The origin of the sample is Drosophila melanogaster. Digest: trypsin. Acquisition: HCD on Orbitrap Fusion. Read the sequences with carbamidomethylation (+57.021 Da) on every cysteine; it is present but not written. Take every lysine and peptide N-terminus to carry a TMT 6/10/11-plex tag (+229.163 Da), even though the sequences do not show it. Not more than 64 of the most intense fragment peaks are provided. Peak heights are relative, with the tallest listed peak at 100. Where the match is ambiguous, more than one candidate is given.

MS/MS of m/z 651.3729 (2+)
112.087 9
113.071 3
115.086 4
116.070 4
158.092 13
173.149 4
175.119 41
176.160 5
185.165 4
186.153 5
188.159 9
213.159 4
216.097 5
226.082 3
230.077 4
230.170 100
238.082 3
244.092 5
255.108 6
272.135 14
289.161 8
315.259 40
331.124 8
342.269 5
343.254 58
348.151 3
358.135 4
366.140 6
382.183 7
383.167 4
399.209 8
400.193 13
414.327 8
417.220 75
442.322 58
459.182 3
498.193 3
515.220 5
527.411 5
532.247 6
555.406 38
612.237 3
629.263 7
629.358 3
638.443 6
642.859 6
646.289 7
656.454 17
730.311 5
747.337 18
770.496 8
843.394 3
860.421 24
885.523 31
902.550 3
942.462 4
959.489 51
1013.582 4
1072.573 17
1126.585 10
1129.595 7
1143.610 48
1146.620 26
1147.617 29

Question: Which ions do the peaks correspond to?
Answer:
| m/z | ion |
|---|---|
| 175.119 | y1 |
| 289.161 | y2 |
| 417.220 | y3 |
| 532.247 | y4 |
| 646.289 | y5 |
| 747.337 | y6 |
| 860.421 | y7 |
| 959.489 | y8 |
| 343.254 | b1 |
| 442.322 | b2 |
| 555.406 | b3 |
| 656.454 | b4 |
| 770.496 | b5 |
| 885.523 | b6 |
| 1013.582 | b7 |
| 158.092 | y1-NH3 |
| 272.135 | y2-NH3 |
| 399.209 | y3-H2O |
| 400.193 | y3-NH3 |
| 515.220 | y4-NH3 |
| 629.263 | y5-NH3 |
| 730.311 | y6-NH3 |
| 843.394 | y7-NH3 |
| 942.462 | y8-NH3 |
| 638.443 | b4-H2O |
| 315.259 | a1 |
| 414.327 | a2 |
| 527.411 | a3 |
| 642.859 | prec-NH3 2+ |
| 185.165 | internal VI-CO |
| 213.159 | internal VI |
| 216.097 | internal TN |
| 230.077 | internal ND |
| 244.092 | internal DQ |
| 331.124 | internal TND |
| 358.135 | internal NDQ |
| 459.182 | internal TNDQ |
| 112.087 | immonium R-NH3 |
| 230.170 | cleaved tag |

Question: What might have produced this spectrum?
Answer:
1. IVITNDQNR (prob. 0.99)

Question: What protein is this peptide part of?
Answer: Endoplasmic reticulum chaperone BiP (Hsc70-3, P29844), residues 524 to 532 (shared; other genes: 1).

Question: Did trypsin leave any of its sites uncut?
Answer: None were missed.